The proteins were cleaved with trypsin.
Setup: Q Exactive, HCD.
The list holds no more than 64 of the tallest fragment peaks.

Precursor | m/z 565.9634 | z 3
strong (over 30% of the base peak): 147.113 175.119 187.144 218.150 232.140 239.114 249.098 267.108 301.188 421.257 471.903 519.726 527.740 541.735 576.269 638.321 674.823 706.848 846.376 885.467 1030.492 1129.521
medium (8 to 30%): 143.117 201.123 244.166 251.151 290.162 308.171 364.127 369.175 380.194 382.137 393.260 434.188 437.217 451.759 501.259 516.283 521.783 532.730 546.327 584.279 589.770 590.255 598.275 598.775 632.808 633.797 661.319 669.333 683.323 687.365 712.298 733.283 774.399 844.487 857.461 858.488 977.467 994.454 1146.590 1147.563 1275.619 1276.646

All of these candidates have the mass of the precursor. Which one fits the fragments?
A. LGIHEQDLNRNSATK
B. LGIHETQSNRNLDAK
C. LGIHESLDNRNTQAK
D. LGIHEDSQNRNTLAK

D: LGIHEDSQNRNTLAK. Matched b and y ion counts: 6 for A, 7 for B, 7 for C and 12 for D.

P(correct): 99%
Interpreted peaks:
147.113 y1
218.150 y2
706.848 y12^2
638.321 y11^2
674.823 b12-NH3^2
421.257 b4
364.127 int. HED-H2O
382.137 int. HED
1146.590 y10
393.260 a4
1275.619 y11
516.283 y9^2
632.808 b11^2
143.117 a2
683.323 b12^2
380.194 int. IHE
201.123 y2-NH3
994.454 b9
437.217 int. GIHE
308.171 int. GIH
546.327 y5